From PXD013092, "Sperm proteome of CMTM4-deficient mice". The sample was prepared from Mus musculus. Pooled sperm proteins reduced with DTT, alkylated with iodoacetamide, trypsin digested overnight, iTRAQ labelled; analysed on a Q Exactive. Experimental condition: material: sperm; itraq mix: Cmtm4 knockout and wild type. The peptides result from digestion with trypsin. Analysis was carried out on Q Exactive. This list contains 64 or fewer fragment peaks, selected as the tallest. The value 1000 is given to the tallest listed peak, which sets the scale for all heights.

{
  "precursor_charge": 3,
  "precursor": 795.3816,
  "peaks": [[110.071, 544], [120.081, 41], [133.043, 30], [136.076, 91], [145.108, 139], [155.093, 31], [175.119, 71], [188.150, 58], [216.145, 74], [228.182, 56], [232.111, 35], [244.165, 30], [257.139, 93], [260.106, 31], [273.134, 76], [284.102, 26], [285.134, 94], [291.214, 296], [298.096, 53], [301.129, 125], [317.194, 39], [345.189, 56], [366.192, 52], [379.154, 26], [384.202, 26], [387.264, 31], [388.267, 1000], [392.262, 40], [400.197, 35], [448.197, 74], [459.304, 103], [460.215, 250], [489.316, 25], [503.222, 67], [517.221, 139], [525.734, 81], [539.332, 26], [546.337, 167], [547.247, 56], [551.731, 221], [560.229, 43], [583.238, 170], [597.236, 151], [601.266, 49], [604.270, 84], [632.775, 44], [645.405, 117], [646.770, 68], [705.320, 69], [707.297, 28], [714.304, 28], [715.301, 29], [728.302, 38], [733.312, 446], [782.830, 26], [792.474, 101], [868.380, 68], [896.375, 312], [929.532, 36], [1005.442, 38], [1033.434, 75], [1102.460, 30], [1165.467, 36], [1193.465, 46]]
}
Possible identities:
1) [+144.1021]-AEDSGEYHC[+57.0215]VYHFVSAPK[+144.1021], 0.99
Formula: C101[13C]6H154N26[15N]2O32S | Error: +3.5 ppm | Intensity explained: 83% | Cleavages seen: 17 of 17 | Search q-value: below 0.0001 | Organism: Mus musculus
Labelled peaks: y1 at 291.214, y2 at 388.267, y3 at 459.304, y4 at 546.337, y5 at 645.405, y6 at 792.474, y7 at 929.532, b1 at 216.145, b2 at 345.189, b3 at 460.215, b4 at 547.247, b5 at 604.270, b6 at 733.312, b7 at 896.375, b8 at 1033.434, b8 2+ at 517.221, b9 at 1193.465, b9 2+ at 597.236, b10 2+ at 646.770, b11 2+ at 728.302, b6-H2O at 715.301, a1 at 188.150, a2 at 317.194, a6 at 705.320, a7 at 868.380, a8 at 1005.442, a9 at 1165.467, internal C[+57.0215]V-CO at 232.111, internal HF-CO at 257.139, internal C[+57.0215]V at 260.106, internal YH-CO at 273.134, internal HF at 285.134, internal HC[+57.0215] at 298.096, internal YH at 301.129, internal HFV at 384.202, internal VYH at 400.197, internal YHF at 448.197, internal YHC[+57.0215]V at 560.229, H immonium at 110.071, F immonium at 120.081, C(cam) immonium at 133.043, Y immonium at 136.076, whole tag at 145.108